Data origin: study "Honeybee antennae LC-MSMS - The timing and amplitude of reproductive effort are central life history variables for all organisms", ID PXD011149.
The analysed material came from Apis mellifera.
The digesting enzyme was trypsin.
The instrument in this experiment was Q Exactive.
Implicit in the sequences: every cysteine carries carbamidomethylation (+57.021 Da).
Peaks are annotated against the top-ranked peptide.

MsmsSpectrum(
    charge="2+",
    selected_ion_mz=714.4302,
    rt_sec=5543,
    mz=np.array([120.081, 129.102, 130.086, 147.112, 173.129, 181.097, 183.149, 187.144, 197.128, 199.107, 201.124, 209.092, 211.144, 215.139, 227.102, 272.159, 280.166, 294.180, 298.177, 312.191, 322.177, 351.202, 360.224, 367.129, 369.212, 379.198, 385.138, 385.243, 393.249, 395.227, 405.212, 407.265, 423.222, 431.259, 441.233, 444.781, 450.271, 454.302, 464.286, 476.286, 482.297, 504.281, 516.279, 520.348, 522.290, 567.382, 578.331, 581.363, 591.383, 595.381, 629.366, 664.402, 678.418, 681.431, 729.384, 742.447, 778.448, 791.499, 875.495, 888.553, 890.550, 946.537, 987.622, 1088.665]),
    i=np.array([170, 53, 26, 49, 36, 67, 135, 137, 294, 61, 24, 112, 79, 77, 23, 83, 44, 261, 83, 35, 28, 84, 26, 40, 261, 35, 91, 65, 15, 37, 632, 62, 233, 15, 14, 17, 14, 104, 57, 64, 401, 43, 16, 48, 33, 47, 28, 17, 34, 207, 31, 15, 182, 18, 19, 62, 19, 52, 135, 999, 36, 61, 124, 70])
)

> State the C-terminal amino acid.
Lysine [K].

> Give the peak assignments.
120.081 = F immonium, 129.102 = y1-H2O, 130.086 = y1-NH3, 147.112 = y1, 173.129 = int(TV-CO), 183.149 = int(PL-CO), 187.144 = int(LT-CO), 197.128 = int(VP), 199.107 = a2, 201.124 = int(TV), 209.092 = b2-H2O, 211.144 = int(PL), 215.139 = int(LT), 227.102 = b2, 272.159 = int(ISA), 280.166 = int(TVP-H2O), 294.180 = y2, 298.177 = int(TVP), 312.191 = a3, 322.177 = b3-H2O, 369.212 = int(PISA), 385.243 = int(ISAL), 407.265 = y3, 423.222 = b4-H2O, 441.233 = b4, 444.781 = y8++, 482.297 = int(PISAL), 520.348 = y4, 522.290 = b5-H2O, 591.383 = y5, 595.381 = int(PISALI), 678.418 = y6, 791.499 = y7, 888.553 = y8, 987.622 = y9, 1088.665 = y10

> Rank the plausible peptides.
EPLTVPISALIFK
Confidence in the match: 99%